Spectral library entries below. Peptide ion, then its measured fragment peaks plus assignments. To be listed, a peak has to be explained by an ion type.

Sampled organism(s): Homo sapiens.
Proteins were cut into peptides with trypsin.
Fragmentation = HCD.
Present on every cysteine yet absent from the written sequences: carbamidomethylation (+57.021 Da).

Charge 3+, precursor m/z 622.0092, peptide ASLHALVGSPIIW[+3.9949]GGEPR
173.130 7 internal SL-28
175.119 13 y1
183.150 27 internal PI-28
201.124 7 internal SL
211.145 18 internal PI
229.619 5 y4^2+
255.146 12 y2-17
272.172 58 y2
409.732 19 b9-18^2+
467.262 23 b10^2+
480.257 23 b5
514.779 7 y9^2+
515.258 99 y5
593.340 29 b6
687.319 27 y6-18
688.307 20 y6-17
692.414 28 b7
705.332 100 y6
749.429 11 b8
800.405 13 y7-18
808.468 7 a9
836.463 45 b9
915.498 8 b10-18
1046.600 38 b11
Confidence: probable

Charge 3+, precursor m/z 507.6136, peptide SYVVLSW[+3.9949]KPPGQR
101.072 20 immonium Q
136.076 31 immonium Y
158.093 8 y1-17
159.093 5 immonium W
175.119 62 y1
223.108 100 a2
251.103 44 b2
277.657 6 y5^2+
457.254 11 y4
480.258 11 y8^2+
490.267 5 internal VLSW[+3.9949]
528.282 8 y9-17^2+
536.798 16 y9^2+
554.306 94 y5
586.335 15 y10^2+
635.870 17 y11^2+
682.405 13 y6
872.470 7 y7
959.506 13 y8
1072.587 6 y9
Confidence: probable

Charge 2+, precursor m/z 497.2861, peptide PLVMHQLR
110.072 12 immonium H
175.120 33 y1
183.150 89 a2
185.165 8 internal LV-28
211.144 92 b2
213.159 6 internal LV
277.164 10 y4^2+
288.204 10 y2
310.213 23 b3
342.684 16 y5^2+
392.221 8 y6^2+
416.259 12 y3
448.761 19 y7^2+
553.323 45 y4
684.362 84 y5
783.430 100 y6
Confidence: secure

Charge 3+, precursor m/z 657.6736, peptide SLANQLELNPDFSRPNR
101.072 10 immonium Q
102.056 7 immonium E
120.081 35 immonium F
157.134 21 internal LA-28
173.129 83 a2
175.119 20 y1
185.129 6 internal LA
186.088 9 internal AN
201.124 57 b2
212.103 6 internal NP
215.139 10 internal LE-28
228.134 7 internal LN
243.109 8 internal NQ
243.135 7 internal LE
244.165 7 a3
254.151 5 b3-18
272.161 14 b3
314.145 7 internal ANQ
386.208 14 b4
388.712 21 y6^2+
494.753 19 y8^2+
497.239 7 b5-17
543.265 5 y9-17^2+
551.773 23 y9^2+
608.316 46 y10^2+
663.833 12 y11-18^2+
672.837 92 y11^2+
729.379 100 y12^2+
776.418 12 y6
793.409 28 b14^2+
841.923 10 b15^2+
850.431 52 y14^2+
877.436 20 y15-17^2+
885.949 73 y15^2+
891.442 8 y7
971.474 7 y8-17
Confidence: secure